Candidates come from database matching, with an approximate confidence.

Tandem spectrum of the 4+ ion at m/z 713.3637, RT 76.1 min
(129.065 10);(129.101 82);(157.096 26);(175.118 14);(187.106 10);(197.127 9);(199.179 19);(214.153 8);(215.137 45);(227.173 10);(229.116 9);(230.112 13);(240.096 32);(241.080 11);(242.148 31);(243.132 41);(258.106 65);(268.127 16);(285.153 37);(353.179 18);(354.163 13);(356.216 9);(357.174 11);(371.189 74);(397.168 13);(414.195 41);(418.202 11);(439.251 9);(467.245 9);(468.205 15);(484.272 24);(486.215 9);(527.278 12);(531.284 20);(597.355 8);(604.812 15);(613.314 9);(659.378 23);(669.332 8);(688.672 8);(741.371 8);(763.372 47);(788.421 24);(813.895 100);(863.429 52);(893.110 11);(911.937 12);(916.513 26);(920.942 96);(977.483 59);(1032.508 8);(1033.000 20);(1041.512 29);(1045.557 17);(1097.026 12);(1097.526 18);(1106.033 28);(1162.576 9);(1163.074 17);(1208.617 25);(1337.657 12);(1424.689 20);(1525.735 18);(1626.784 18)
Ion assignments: 175.118 is y1 +R | 418.202 is y3 +NE | 531.284 is y4 +L | 659.378 is y5 +K | 788.421 is y6 +E | 916.513 is y7 +K | 1045.557 is y8 +E | 1208.617 is y9 +Y | 604.812 is y9²⁺ | 1337.657 is y10 +E | 669.332 is y10²⁺ | 1424.689 is y11 +S | 1525.735 is y12 +T | 763.372 is y12²⁺ | 1626.784 is y13 +T | 813.895 is y13²⁺ | 863.429 is y14²⁺ +V | 920.942 is y15²⁺ +D | 977.483 is y16²⁺ +L | 1041.512 is y17²⁺ +Q | 1106.033 is y18²⁺ +E | 1162.576 is y19²⁺ +I | 157.096 is b1 +[Carbamyl]-I | 285.153 is b2 +Q | 414.195 is b3 +E | 527.278 is b4 +I | 911.937 is y15-H2O²⁺ | 1032.508 is y17-H2O²⁺ | 1033.000 is y17-NH3²⁺ | 1097.026 is y18-H2O²⁺ | 1097.526 is y18-NH3²⁺ | 268.127 is b2-NH3 | 397.168 is b3-NH3 | 129.101 is a1 | 199.179 is int II-CO | 214.153 is int QL-CO | 215.137 is int EI-CO | 227.173 is int II | 229.116 is int LD | 230.112 is int QE-CO | 240.096 is int QE-H2O | 242.148 is int QL | 243.132 is int EI | 258.106 is int QE | 353.179 is int QEI-H2O | 356.216 is int EII | 357.174 is int QLD | 371.189 is int QEI | 484.272 is int QEII | 486.215 is int EQLD | 1163.074 is y19²⁺+i
Peptide call: [Carbamyl]-IQEIIEQLDVTTSEYEKEKLNER, probability 0.99
Elemental formula: C122H200N32O46; Calculated monoisotopic mass: 2849.4294 Da; Matched intensity: 92%; Source protein: 60 kDa heat shock protein, mitochondrial (HSPD1, P10809); Organism: Homo sapiens

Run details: Organism: Homo sapiens. Digestion: trypsin. Fragmentation was carried out by HCD.